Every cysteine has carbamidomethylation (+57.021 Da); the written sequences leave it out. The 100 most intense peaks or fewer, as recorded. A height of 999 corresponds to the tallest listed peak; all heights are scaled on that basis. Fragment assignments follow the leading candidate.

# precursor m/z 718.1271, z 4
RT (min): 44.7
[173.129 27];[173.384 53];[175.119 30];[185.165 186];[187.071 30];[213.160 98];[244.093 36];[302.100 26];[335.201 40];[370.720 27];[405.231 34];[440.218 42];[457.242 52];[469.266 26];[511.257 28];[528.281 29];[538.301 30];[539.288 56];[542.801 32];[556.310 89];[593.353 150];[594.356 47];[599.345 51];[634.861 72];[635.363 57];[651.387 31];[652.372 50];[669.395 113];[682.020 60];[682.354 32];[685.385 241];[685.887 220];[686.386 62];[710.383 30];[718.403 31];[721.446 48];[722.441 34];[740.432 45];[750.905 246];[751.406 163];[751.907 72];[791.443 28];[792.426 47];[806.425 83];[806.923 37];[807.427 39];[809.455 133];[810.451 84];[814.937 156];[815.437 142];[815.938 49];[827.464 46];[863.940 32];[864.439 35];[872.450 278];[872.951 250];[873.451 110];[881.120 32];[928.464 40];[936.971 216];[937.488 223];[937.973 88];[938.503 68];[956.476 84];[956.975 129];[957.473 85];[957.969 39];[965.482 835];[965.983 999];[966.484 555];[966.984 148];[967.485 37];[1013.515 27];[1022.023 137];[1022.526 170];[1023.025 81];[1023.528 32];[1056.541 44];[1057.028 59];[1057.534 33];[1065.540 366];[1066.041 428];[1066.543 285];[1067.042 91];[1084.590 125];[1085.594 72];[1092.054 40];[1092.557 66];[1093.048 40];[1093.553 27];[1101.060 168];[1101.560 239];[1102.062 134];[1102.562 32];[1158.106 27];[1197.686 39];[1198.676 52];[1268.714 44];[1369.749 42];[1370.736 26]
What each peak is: 175.119 -> y1+; 185.165 -> a2+; 187.071 -> internal GE; 213.160 -> b2+; 244.093 -> internal DQ; 302.100 -> internal GED; 469.266 -> y8++; 538.301 -> b6-H2O+; 539.288 -> b6-NH3+; 542.801 -> y9++; 556.310 -> b6+; 593.353 -> y5+; 594.356 -> y5+ isotope; 599.345 -> y10++; 634.861 -> y11++; 635.363 -> y11++ isotope; 651.387 -> b7-H2O+; 652.372 -> b7-NH3+; 669.395 -> b7+; 685.385 -> y12++; 685.887 -> y12++ isotope; 686.386 -> y12++ 2nd isotope; 721.446 -> y6+; 740.432 -> b8+; 750.905 -> y13++; 751.406 -> y13++ isotope; 751.907 -> y13++ 2nd isotope; 806.425 -> y14-NH3++; 806.923 -> y14-NH3++ isotope; 807.427 -> y14-NH3++ 2nd isotope; 809.455 -> b9-H2O+; 810.451 -> b9-H2O+ isotope; 814.937 -> y14++; 815.437 -> y14++ isotope; 815.938 -> y14++ 2nd isotope; 827.464 -> b9+; 863.940 -> y15-NH3++; 864.439 -> y15-NH3++ isotope; 872.450 -> y15++; 872.951 -> y15++ isotope; 873.451 -> y15++ 2nd isotope; 928.464 -> y16-NH3++; 936.971 -> y16++; 956.476 -> y17-H2O++; 956.975 -> y17-NH3++; 957.473 -> y17-NH3++ isotope; 957.969 -> y17-NH3++ 2nd isotope; 965.482 -> y17++; 965.983 -> y17++ isotope; 966.484 -> y17++ 2nd isotope; 966.984 -> y17++ 3rd isotope; 1013.515 -> y18-NH3++; 1022.023 -> y18++; 1022.526 -> y18++ isotope; 1023.025 -> y18++ 2nd isotope; 1023.528 -> y18++ 3rd isotope; 1056.541 -> y19-H2O++; 1057.028 -> y19-NH3++; 1057.534 -> y19-NH3++ isotope; 1065.540 -> y19++; 1066.041 -> y19++ isotope; 1066.543 -> y19++ 2nd isotope; 1067.042 -> y19++ 3rd isotope; 1084.590 -> y9+; 1085.594 -> y9+ isotope; 1092.054 -> y20-H2O++; 1092.557 -> y20-H2O++ isotope; 1101.060 -> y20++; 1101.560 -> y20++ isotope; 1102.062 -> y20++ 2nd isotope; 1102.562 -> y20++ 3rd isotope; 1197.686 -> y10+; 1268.714 -> y11+
Interpretation: VLSAANLASLGEDQMTALFSEKPALHR (confidence 99%)
Modified residues: none
Formula: C125H205N35O40S
Calculated monoisotopic mass: 2868.4804 Da
Precursor mass error: -0.4 ppm
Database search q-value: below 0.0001
Organism: Ferrimicrobium acidiphilum

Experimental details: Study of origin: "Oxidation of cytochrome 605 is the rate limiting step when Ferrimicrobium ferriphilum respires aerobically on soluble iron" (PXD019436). Material from Ferrimicrobium acidiphilum DSM 19497 was analysed. Experimental condition: strain: DSM 19497; material: cells. Cleaved with trypsin. Fragmentation was carried out by HCD, with Orbitrap Fusion as the instrument.